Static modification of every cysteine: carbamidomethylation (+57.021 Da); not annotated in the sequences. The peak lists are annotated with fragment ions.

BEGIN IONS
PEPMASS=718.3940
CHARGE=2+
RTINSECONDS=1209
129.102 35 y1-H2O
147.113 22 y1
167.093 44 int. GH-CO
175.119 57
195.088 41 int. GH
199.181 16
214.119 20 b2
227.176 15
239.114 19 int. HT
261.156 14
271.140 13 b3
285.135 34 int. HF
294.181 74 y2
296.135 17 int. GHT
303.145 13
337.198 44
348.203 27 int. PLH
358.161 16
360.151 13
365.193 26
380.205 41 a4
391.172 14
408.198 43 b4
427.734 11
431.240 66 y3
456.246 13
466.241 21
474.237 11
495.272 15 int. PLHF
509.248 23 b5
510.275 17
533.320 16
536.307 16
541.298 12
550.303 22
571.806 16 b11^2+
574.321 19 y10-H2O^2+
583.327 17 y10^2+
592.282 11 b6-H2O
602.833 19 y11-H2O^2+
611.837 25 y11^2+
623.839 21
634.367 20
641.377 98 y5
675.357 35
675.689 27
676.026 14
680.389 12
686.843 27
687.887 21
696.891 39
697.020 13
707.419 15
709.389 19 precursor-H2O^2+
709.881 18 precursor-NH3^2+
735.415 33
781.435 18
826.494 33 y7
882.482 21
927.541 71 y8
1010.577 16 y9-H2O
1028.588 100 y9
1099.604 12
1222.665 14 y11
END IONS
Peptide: (+43.01)-GIGHTTGKPLHFK
Estimated probability: 0.99
Formula: C65H102N20O17 | Precursor mass error: +0.2 ppm | Bond coverage: 9 of 12 | Source protein: Peptidyl-prolyl cis-trans isomerase D (PPID, Q08752) | Position in protein: 57-69 | Taxon: Homo sapiens | Precursor neutral mass: 1434.773 Da | Residues whose order the peaks leave open: G1-I2, G7-K8, P9-L10

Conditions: Origin (species): Homo sapiens. Sample details: clinical group: histologically normal; time: adult; material: natural killer cells; extract: basic reversed-phase peptide fractionation; method: basic reversed-phase fractionation, LTQ Orbitrap Elite; fraction: 09. Enzyme used for proteolysis: trypsin. Note that fragmentation was by HCD.